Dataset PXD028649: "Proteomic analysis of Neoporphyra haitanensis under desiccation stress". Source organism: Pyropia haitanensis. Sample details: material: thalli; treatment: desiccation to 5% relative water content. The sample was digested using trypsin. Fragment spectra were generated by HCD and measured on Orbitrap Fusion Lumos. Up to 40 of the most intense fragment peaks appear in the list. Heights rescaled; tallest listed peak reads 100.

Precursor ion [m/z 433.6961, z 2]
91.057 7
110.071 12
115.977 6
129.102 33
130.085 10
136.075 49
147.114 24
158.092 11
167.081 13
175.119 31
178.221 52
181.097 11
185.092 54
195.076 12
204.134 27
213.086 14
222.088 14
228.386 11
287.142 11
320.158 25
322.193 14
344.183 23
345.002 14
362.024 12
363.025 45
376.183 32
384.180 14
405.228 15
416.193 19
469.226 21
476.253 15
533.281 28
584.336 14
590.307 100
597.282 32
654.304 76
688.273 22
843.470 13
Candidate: DPGGAM(+15.99)FR, probability 0.99
Modifications: oxidation on M6
Elemental formula: C36H55N11O12S
Calculated mass: 865.3752 Da
Precursor error: +2.8 ppm
Intensity explained: 49%
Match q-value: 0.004
Precursor neutral mass: 865.378 Da
Assignments: 590.31 -> y6-CH4SO, 654.30 -> y6, 185.09 -> a2, 376.18 -> y7(2+), 597.28 -> y5, 175.12 -> y1, 533.28 -> y5-CH4SO, 344.18 -> y7-CH4SO(2+), 469.23 -> y3, 405.23 -> y3-CH4SO, 322.19 -> y2, 213.09 -> b2, 195.08 -> b2-H2O, 158.09 -> y1-NH3